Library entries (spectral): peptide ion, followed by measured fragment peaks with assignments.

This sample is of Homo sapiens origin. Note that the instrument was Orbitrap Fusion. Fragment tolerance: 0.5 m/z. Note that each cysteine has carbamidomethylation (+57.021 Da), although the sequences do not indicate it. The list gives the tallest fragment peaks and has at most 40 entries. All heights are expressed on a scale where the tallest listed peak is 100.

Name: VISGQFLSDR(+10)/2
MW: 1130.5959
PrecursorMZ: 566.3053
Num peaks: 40
110.08 29
120.07 27 Imm-F
129.10 29
130.01 14
136.08 76
137.08 70
143.06 14
147.06 22
155.04 22
159.00 14
173.06 18
175.09 17
185.15 100 a2 or y1
186.14 16
187.07 23
201.02 14
213.11 19 b2
215.05 27
217.10 24
223.01 34
226.07 13
235.16 19
252.07 18
286.15 16
304.09 14
341.16 15
434.57 13
500.27 14 y4
557.47 15 precursor-H2O++
582.24 17
635.36 14
647.33 20 y5
702.33 18
723.39 27
832.35 27 y7
868.40 14
881.41 22
886.39 14
919.42 77 y8
920.39 40 y8 iso1
Match probability: 0.99

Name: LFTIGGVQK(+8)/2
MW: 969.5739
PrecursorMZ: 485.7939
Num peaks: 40
101.10 8
110.10 11
120.11 100 Imm-F
121.08 7
137.09 17 y1-H2O
155.11 11 y1
166.04 18
173.11 9
176.11 16
185.10 8
187.10 21
199.21 12
214.15 11
215.10 9
221.14 25
228.11 7
231.14 47
233.13 65 a2
234.07 11
237.10 18
242.12 7
247.17 7
248.11 8
249.11 13 y5++
261.13 18 b2
265.17 15 y2-H2O
266.11 22 y2-NH3
283.16 20 y2
302.16 13
344.17 9 b3-H2O
382.30 9 y3
410.18 7
439.23 9 y4
496.29 47 y5
497.29 8 y5 iso1
609.38 19 y6
610.36 7 y6 iso1
710.37 42 y7
711.36 15 y7 iso1
857.45 11 y8
Match probability: 0.99

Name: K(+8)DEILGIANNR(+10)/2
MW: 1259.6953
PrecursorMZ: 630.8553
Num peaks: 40
129.10 10
137.11 44
185.11 17 y1
203.16 10
234.12 19 b2-H2O
240.07 15
245.10 7
252.09 24 b2
258.06 9
339.13 7
358.15 7
363.17 18 b3-H2O
365.20 8
381.19 13 b3
413.18 10 y3
448.22 7
449.26 7
466.24 23 a4 or y4-H2O
476.26 11 b4-H2O
484.19 22 y4
494.26 14 b4
579.36 14 a5 or y5-H2O
597.32 13 y5
622.01 9 precursor-H2O++
653.40 6
654.32 100 y6
655.31 27 y6 iso1
718.36 12
767.44 95 y7
768.40 35 y7 iso1
833.42 12
880.48 31 y8
881.47 15 y8 iso1
904.39 19
905.38 9
1003.46 11
1009.51 31 y9
1010.53 22 y9 iso1
1124.52 48 y10
1125.49 31 y10 iso1
Match probability: 0.99

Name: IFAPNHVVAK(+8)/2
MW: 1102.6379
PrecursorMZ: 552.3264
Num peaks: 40
110.09 29 Imm-H
120.12 74 Imm-F
129.06 18
136.04 16
137.11 45 y1-H2O
143.11 47
155.06 29 y1
171.00 36
173.08 18
185.09 24
187.08 13
201.10 14
215.11 22
226.14 24 y2
233.11 100 a2
234.07 15
244.10 19 b2-NH3
261.11 83 b2
262.11 18
284.11 15
349.16 31
351.13 13
386.77 61 y7++
420.20 15
422.49 24 y8++
424.27 16 y4
448.29 33
491.23 15
519.24 32
547.28 28
561.37 13 y5
618.29 36
619.31 23
675.34 15 y6
761.33 18 b7-H2O
772.45 50 y7
773.40 23 y7 iso1
843.44 37 y8
844.38 21 y8 iso1
990.53 15 y9
Match probability: 0.99

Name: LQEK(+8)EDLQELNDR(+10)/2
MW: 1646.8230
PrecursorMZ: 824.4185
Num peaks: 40
137.04 44
185.14 52 y1
225.11 22 b2-NH3
242.10 72 b2
248.12 55
302.05 17
371.17 20 b3
414.15 25 y3
527.24 33 y4
636.27 18 b5
639.47 37 y10++
656.27 32 y5
694.99 15 y11-H2O++
703.89 23 y11++
751.37 19 b6
759.06 47
759.97 35
767.49 20
768.48 16
784.37 43 y6
785.38 23 y6 iso1
807.47 18
815.61 20 precursor-H2O++
816.48 17
897.40 66 y7
898.41 30 y7 iso1
1012.42 77 y8
1013.39 46 y8 iso1
1014.36 20
1123.42 15 y9-H2O
1141.45 100 y9
1142.46 82 y9 iso1
1143.40 33
1247.50 18
1277.54 47 y10
1278.53 29 y10 iso1
1389.55 16 y11-NH3
1406.59 63 y11
1407.59 56 y11 iso1
1408.57 26
Match probability: 0.99